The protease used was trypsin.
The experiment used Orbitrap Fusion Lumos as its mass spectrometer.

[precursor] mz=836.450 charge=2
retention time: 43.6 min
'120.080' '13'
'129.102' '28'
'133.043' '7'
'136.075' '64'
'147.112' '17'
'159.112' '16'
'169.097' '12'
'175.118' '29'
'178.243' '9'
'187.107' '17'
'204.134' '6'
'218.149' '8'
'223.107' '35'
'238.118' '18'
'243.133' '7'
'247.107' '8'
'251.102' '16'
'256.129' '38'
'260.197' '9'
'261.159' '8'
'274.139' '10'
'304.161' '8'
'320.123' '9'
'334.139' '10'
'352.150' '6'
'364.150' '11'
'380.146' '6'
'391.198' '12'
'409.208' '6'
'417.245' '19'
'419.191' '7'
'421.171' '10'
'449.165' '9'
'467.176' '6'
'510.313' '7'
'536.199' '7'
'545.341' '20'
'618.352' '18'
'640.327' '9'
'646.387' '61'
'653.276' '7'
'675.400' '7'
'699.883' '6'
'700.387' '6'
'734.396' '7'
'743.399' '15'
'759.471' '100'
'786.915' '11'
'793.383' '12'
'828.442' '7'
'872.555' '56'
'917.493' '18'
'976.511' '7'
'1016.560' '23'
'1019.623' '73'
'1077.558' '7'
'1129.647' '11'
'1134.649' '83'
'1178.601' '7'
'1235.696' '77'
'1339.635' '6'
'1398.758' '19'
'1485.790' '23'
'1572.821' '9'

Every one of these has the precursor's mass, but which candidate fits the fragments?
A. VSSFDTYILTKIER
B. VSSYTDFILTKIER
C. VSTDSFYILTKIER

B.

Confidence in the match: very high
Fragment matches: [(175.118, "y1"), (304.161, "y2"), (417.245, "y3"), (545.341, "y4"), (646.387, "y5"), (759.471, "y6"), (872.555, "y7"), (1019.623, "y8"), (510.313, "y8²⁺"), (1134.649, "y9"), (1235.696, "y10"), (618.352, "y10²⁺"), (1398.758, "y11"), (699.883, "y11²⁺"), (1485.790, "y12"), (743.399, "y12²⁺"), (1572.821, "y13"), (786.915, "y13²⁺"), (187.107, "b2"), (274.139, "b3"), (653.276, "b6"), (734.396, "y12-H2O²⁺"), (169.097, "b2-H2O"), (256.129, "b3-H2O"), (419.191, "b4-H2O"), (159.112, "a2"), (223.107, "int. SY-CO"), (243.133, "int. IE"), (251.102, "int. SY"), (261.159, "int. FI"), (334.139, "int. SYT-H2O"), (352.150, "int. SYT"), (364.150, "int. TDF"), (380.146, "int. YTD"), (467.176, "int. SYTD"), (120.080, "F immonium"), (136.075, "Y immonium"), (700.387, "y11²⁺+i")]